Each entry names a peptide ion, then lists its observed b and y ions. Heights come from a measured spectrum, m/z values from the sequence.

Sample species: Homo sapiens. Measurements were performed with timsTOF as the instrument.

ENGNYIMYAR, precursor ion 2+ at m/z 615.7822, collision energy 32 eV
(409.219,0.838) = y3,(540.260,0.746) = y4,(578.221,0.984) = b5,(653.344,0.854) = y5,(816.407,1.000) = y6
(930.450,0.500) = y7,(987.472,0.446) = y8

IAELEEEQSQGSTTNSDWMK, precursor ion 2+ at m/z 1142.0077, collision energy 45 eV
(278.153,0.371) = y2,(314.171,0.667) = b3,(427.255,0.364) = b4,(464.233,0.318) = y3,(556.298,0.500) = b5
(579.260,0.568) = y4,(666.292,0.318) = y5,(685.340,0.364) = b6,(780.334,0.727) = y6,(814.383,0.758) = b7
(881.382,1.000) = y7,(942.441,0.295) = b8,(982.430,0.508) = y8,(1029.474,0.538) = b9,(1069.462,0.273) = y9
(1126.483,0.371) = y10,(1157.532,0.614) = b10,(1254.542,0.333) = y11,(1301.586,0.583) = b12,(1341.574,0.265) = y12
(1402.633,0.886) = b13,(1469.633,0.197) = y13

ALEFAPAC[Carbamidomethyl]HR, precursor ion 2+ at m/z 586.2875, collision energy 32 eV
(312.178,0.164) = y2,(314.171,0.088) = b3,(461.239,0.114) = b4,(472.209,0.158) = y3,(532.277,0.096) = b5
(543.246,0.207) = y4,(640.298,1.000) = y5,(700.366,0.056) = b7,(711.336,0.326) = y6,(858.404,0.273) = y7
(860.397,0.090) = b8,(987.447,0.088) = y8

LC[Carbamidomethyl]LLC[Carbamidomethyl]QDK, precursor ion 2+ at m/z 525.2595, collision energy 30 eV
(390.198,0.153) = y3,(550.229,0.763) = y4,(660.321,0.149) = b5,(663.313,1.000) = y5,(776.397,0.191) = y6
(936.428,0.164) = y7

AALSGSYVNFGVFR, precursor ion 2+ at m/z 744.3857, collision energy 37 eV
(256.166,0.142) = b3,(322.187,0.435) = y2,(343.198,0.448) = b4,(400.219,0.301) = b5,(421.256,0.203) = y3
(478.277,0.227) = y4,(487.251,0.100) = b6,(625.346,0.515) = y5,(650.314,0.261) = b7,(739.389,0.958) = y6
(749.383,0.127) = b8,(838.457,1.000) = y7,(863.426,0.219) = b9,(1001.520,0.491) = y8,(1010.494,0.135) = b10
(1088.552,0.090) = y9,(1145.574,0.388) = y10,(1232.606,0.736) = y11,(1345.690,0.177) = y12

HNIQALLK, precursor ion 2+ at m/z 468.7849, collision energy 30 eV
(252.109,0.182) = b2,(260.197,0.105) = y2,(365.193,0.137) = b3,(373.281,0.058) = y3,(444.318,0.099) = y4
(493.252,0.359) = b4,(564.289,1.000) = b5,(572.377,0.073) = y5,(677.373,0.441) = b6,(685.461,0.051) = y6
(790.457,0.063) = b7,(799.504,0.236) = y7

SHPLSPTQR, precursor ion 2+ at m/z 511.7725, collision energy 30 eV
(225.098,0.475) = b2,(322.151,0.842) = b3,(404.225,0.676) = y3,(435.235,0.583) = b4,(501.278,0.583) = y4
(522.267,0.554) = b5,(588.310,0.252) = y5,(701.394,0.317) = y6,(798.447,1.000) = y7

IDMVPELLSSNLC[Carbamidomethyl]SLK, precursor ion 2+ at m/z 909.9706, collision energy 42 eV
(260.197,0.515) = y2,(347.229,0.231) = y3,(360.159,1.000) = b3,(459.227,0.571) = b4,(507.260,0.177) = y4
(556.280,0.219) = b5,(685.323,0.089) = b6,(734.387,0.107) = y6,(798.407,0.154) = b7,(821.419,0.083) = y7
(908.451,0.192) = y8,(911.491,0.172) = b8,(998.523,0.127) = b9,(1021.535,0.136) = y9,(1134.619,0.139) = y10
(1263.661,0.237) = y11,(1360.714,0.450) = y12

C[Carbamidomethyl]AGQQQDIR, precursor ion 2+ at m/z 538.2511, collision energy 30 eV
(232.075,0.570) = b2,(288.203,0.611) = y2,(403.230,0.661) = y3,(531.289,0.537) = y4,(545.214,0.810) = b5
(659.347,0.727) = y5,(788.299,0.669) = b7,(844.427,1.000) = y7,(901.383,0.579) = b8,(915.464,0.322) = y8

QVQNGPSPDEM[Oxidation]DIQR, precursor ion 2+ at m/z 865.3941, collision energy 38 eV
(303.178,0.730) = y2,(470.236,1.000) = b4,(527.257,0.184) = b5,(531.289,0.506) = y4,(1019.446,0.237) = y8
(1203.531,0.322) = y10,(1260.552,0.243) = y11

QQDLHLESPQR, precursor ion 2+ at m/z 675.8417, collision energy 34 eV
(400.230,0.824) = y3,(487.262,0.580) = y4,(616.305,0.477) = y5,(622.294,0.199) = b5,(729.389,1.000) = y6
(866.448,0.369) = y7

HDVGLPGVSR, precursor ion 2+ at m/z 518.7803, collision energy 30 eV
(253.093,0.925) = b2,(352.162,0.212) = b3,(361.219,0.288) = y3,(409.183,0.491) = b4,(418.241,0.425) = y4
(515.294,0.571) = y5,(522.267,0.774) = b5,(628.378,0.354) = y6,(676.341,0.283) = b7,(685.399,0.845) = y7
(775.410,0.385) = b8,(784.468,1.000) = y8,(899.495,0.668) = y9